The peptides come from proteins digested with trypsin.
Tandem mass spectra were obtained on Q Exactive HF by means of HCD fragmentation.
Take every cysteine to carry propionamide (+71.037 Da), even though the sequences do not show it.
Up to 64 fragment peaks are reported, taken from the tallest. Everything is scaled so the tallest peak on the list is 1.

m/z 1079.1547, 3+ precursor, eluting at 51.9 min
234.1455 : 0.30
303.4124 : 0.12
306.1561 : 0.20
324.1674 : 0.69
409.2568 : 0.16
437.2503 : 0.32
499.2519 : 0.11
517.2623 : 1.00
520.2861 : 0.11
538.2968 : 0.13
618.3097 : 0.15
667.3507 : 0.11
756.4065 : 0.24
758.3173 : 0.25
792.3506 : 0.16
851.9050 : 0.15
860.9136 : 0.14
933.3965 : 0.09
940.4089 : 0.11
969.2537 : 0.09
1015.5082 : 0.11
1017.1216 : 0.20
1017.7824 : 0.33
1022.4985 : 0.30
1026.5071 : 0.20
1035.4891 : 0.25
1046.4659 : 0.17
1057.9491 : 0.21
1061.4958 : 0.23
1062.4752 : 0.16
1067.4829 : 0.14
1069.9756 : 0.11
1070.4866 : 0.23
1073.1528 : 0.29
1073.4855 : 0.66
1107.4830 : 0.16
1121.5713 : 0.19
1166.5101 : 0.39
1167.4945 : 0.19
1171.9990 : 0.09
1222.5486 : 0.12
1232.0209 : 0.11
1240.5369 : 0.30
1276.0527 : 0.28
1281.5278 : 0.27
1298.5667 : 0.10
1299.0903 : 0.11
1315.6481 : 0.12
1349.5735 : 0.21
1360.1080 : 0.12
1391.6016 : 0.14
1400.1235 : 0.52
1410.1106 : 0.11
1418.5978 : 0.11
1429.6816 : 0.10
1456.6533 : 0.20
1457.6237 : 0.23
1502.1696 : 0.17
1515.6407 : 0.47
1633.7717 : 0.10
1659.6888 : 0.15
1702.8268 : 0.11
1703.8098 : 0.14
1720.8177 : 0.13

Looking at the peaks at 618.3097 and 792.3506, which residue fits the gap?
The gap equals 174.0409 and corresponds to cysteine (C) with propionamide, which has a residue mass of 174.0463.

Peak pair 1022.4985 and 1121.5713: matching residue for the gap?
The separation is 99.0728, consistent with valine (V) at residue mass 99.0684.

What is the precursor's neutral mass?
Neutral mass: 3234.442 Da; formula: (m/z − 1.00728) × 3.

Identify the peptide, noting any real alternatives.
VSHITFAHEVGHNFGSPHDSGTECTPGESK
Estimated probability: 0.99

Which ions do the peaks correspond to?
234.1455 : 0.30 y2
303.4124 : 0.12 unassigned
306.1561 : 0.20 b3-H2O
324.1674 : 0.69 b3
409.2568 : 0.16 a4
437.2503 : 0.32 b4
499.2519 : 0.11 y5-H2O
517.2623 : 1.00 y5
520.2861 : 0.11 b5-H2O
538.2968 : 0.13 b5
618.3097 : 0.15 y6
667.3507 : 0.11 b6-H2O
756.4065 : 0.24 b7
758.3173 : 0.25 y14++
792.3506 : 0.16 y7
851.9050 : 0.15 b16-H2O++
860.9136 : 0.14 b16++
933.3965 : 0.09 unassigned
940.4089 : 0.11 unassigned
969.2537 : 0.09 unassigned
1015.5082 : 0.11 unassigned
1017.1216 : 0.20 y28+++
1017.7824 : 0.33 unassigned
1022.4985 : 0.30 b9
1026.5071 : 0.20 unassigned
1035.4891 : 0.25 b19++
1046.4659 : 0.17 unassigned
1057.9491 : 0.21 y20++
1061.4958 : 0.23 unassigned
1062.4752 : 0.16 unassigned
1067.4829 : 0.14 unassigned
1069.9756 : 0.11 b20-H2O++
1070.4866 : 0.23 b20-NH3++
1073.1528 : 0.29 parent-H2O+++
1073.4855 : 0.66 parent-NH3+++
1107.4830 : 0.16 y21++
1121.5713 : 0.19 b10
1166.5101 : 0.39 y11
1167.4945 : 0.19 unassigned
1171.9990 : 0.09 y22++
1222.5486 : 0.12 b23++
1232.0209 : 0.11 y23-NH3++
1240.5369 : 0.30 y23++
1276.0527 : 0.28 y24++
1281.5278 : 0.27 y12
1298.5667 : 0.10 unassigned
1299.0903 : 0.11 unassigned
1315.6481 : 0.12 b12
1349.5735 : 0.21 y25++
1360.1080 : 0.12 b25++
1391.6016 : 0.14 y26-NH3++
1400.1235 : 0.52 y26++
1410.1106 : 0.11 unassigned
1418.5978 : 0.11 y13
1429.6816 : 0.10 b13
1456.6533 : 0.20 y27++
1457.6237 : 0.23 unassigned
1502.1696 : 0.17 unassigned
1515.6407 : 0.47 y14
1633.7717 : 0.10 b15
1659.6888 : 0.15 y16
1702.8268 : 0.11 b16-H2O
1703.8098 : 0.14 b16-NH3
1720.8177 : 0.13 b16